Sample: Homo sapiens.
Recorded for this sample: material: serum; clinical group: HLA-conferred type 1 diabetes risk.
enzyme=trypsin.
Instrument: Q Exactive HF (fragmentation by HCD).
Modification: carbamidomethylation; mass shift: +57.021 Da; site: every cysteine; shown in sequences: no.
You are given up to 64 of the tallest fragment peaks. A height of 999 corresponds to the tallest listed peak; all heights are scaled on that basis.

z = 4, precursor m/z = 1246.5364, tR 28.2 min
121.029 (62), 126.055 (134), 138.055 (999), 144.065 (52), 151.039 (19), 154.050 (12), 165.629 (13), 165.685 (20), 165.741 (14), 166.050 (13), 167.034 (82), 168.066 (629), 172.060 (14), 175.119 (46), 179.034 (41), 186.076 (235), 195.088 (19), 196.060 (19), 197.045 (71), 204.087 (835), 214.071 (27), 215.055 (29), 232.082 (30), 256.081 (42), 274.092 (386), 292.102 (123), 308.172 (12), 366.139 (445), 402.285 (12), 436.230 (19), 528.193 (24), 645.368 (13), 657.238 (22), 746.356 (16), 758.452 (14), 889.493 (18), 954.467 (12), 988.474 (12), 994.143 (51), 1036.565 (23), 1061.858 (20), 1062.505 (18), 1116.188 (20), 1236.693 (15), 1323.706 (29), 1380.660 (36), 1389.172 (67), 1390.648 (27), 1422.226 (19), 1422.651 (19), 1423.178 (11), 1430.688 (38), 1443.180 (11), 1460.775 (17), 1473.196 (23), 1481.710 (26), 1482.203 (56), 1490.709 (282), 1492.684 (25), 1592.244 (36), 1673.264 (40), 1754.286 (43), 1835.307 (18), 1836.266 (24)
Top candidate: HGIQYFNN[Glycan:HexNAc4Hex5NeuAc2]NTQHSSLFMLNEVKR via the M+1 peak
Estimated confidence: probable
Chemical formula: C206H321N43O97S
Bond coverage: 13 of 22
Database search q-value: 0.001
From protein: Kininogen-1 (KNG1, P01042)
Location: 162-184
Organism: Homo sapiens
Measured neutral mass: 4982.116 Da (M+1 peak)
Order not fixed by the main ion series: H1-G2, Y5-F6, N7-Q11, S14-L15, N19-E20, V21-K22
Peak labels:
175.12,y1
402.29,y3
645.37,y5
758.45,y6
889.49,y7
1036.57,y8
1236.69,y10
1323.71,y11
1460.78,y12
195.09,b2
308.17,b3
436.23,b4
746.36,b6
138.06,HexNAc fragment oxonium
144.07,HexNAc fragment oxonium
168.07,HexNAc-2H2O oxonium
186.08,HexNAc-H2O oxonium
204.09,HexNAc oxonium
274.09,NeuAc-H2O oxonium
292.10,NeuAc oxonium
366.14,HexHexNAc oxonium
528.19,Hex2HexNAc oxonium
657.24,HexHexNAcNeuAc oxonium
994.14,Y1^3
1061.86,Y2^3
1389.17,Y0^2
1490.71,Y1^2
1592.24,Y2^2